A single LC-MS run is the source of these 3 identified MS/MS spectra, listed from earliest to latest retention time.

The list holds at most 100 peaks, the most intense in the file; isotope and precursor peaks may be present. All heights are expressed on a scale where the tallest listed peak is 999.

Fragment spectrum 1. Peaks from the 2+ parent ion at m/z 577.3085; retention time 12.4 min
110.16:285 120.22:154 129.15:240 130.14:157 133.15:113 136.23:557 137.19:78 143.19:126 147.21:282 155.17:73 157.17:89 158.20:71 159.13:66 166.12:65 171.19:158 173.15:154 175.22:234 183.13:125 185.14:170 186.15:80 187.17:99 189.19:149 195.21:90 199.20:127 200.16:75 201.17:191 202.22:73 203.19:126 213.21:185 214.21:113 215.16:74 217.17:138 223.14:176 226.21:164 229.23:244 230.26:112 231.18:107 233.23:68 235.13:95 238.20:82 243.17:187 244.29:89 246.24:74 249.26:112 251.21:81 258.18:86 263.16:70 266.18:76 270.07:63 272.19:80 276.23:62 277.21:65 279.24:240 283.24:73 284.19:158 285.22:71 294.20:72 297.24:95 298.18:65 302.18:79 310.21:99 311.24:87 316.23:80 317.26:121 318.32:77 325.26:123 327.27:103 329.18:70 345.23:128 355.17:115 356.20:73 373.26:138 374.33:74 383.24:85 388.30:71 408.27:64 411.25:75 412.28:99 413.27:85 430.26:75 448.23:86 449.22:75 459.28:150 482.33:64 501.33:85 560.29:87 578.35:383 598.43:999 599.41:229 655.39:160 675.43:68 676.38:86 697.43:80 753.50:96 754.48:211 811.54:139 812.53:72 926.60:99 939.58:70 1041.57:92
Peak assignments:
- 147.21: y(1)+ +K
- 310.21: y(2)+ +Y
- 411.25: y(3)+ +T
- 753.50: y(7)+
- 302.18: b(3)+ +ETA
- 129.15: y(1)-H2O+
- 213.21: b(2)-H2O+
- 284.19: b(3)-H2O+
- 383.24: b(4)-H2O+
- 203.19: a(2)+
- 373.26: a(4)+
- 136.23: imm(Y)
Proposed sequence: ETAVVATATYK, probability 90%
Elemental formula: C51H84N12O18 | Bonds covered: 5 of 10 | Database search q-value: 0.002

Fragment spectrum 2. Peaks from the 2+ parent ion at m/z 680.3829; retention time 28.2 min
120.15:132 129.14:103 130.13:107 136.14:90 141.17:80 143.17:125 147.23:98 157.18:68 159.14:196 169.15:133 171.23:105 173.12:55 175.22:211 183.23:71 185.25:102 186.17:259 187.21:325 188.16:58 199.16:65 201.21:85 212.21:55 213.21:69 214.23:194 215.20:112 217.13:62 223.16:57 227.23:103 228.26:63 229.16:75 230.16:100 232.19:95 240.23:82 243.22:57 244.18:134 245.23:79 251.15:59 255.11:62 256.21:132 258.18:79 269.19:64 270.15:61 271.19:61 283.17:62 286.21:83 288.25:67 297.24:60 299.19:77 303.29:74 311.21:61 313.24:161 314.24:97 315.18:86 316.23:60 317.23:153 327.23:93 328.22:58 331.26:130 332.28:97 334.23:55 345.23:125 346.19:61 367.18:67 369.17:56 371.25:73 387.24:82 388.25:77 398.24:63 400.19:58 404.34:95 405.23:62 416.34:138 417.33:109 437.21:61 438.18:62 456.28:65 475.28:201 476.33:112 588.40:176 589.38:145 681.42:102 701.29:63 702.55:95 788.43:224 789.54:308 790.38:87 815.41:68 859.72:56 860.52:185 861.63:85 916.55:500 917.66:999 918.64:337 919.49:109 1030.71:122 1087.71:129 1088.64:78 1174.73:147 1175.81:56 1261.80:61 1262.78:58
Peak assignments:
- 175.22: y(1)+ +R
- 404.34: y(3)+ +TQ
- 475.28: y(4)+ +A
- 588.40: y(5)+ +L
- 788.43: y(7)+ +SL
- 916.55: y(9)+ +GA
- 187.21: b(2)+ +VS
- 331.26: b(4)+ +SG
- 157.18: y(1)-H2O+
- 286.21: y(2)-NH3+
- 387.24: y(3)-NH3+
- 169.15: b(2)-H2O+
- 256.21: b(3)-H2O+
- 313.24: b(4)-H2O+
- 159.14: a(2)+
- 416.34: a(5)+
Proposed sequence: VSSGIGASLLATQR, probability 99%
Elemental formula: C57H102N18O20 | Bonds covered: 8 of 13 | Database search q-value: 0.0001

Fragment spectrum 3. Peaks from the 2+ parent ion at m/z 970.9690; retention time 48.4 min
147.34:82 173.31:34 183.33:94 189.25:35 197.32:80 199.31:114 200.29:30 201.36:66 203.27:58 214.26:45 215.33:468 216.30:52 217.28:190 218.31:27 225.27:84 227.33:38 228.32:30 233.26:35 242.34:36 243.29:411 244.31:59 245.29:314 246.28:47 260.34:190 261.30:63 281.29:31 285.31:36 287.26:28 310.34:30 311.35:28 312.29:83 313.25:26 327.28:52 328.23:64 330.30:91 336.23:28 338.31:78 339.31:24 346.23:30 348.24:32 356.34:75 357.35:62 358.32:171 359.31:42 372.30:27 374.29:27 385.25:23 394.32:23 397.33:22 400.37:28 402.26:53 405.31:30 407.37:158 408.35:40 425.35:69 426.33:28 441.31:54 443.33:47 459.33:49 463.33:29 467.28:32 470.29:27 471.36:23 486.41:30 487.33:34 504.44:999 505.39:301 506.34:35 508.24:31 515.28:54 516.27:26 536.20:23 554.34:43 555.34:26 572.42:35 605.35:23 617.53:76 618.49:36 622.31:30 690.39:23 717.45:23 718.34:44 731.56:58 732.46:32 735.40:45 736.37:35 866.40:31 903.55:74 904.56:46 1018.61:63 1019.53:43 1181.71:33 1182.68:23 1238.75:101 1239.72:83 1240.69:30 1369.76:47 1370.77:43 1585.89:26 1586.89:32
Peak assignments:
- 147.34: y(1)+ +K
- 260.34: y(2)+ +I
- 407.37: y(3)+ +F
- 504.44: y(4)+ +P
- 617.53: y(5)+ +I
- 731.56: y(6)+ +N
- 903.55: y(8)+ +GD
- 1018.61: y(9)+ +D
- 1181.71: y(10)+ +Y
- 1238.75: y(11)+ +G
- 1369.76: y(12)+ +M
- 1585.89: y(14)+ +SE
- 243.29: b(2)+ +EL
- 356.34: b(3)+ +L
- 443.33: b(4)+ +S
- 572.42: b(5)+ +E
- 242.34: y(2)-H2O+
- 486.41: y(4)-H2O+
- 225.27: b(2)-H2O+
- 338.31: b(3)-H2O+
- 425.35: b(4)-H2O+
- 554.34: b(5)-H2O+
- 215.33: a(2)+
- 408.35: y(3)+ 13C
- 426.33: b(4)-H2O+ 13C
- 505.39: y(4)+ 13C
- 618.49: y(5)+ 13C
- 904.56: y(8)+ 13C
- 1019.53: y(9)+ 13C
- 1239.72: y(11)+ 13C
- 1370.77: y(12)+ 13C
- 1586.89: y(14)+ 13C
Proposed sequence: ELLSEMGYDGDNIPFIK, probability 99%
Elemental formula: C87H133N19O29S | Bonds covered: 14 of 16 | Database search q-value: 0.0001

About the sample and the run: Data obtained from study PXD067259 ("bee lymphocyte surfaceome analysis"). In terms of species, the sample is from Apis mellifera. The sample: material: hemocytes; extract: cell-surface tryptic shaving peptides. Digest: trypsin. Peptides were fragmented with HCD and the spectra were recorded on Orbitrap Exploris 240. MS2 resolution: low (0.5 m/z tolerance).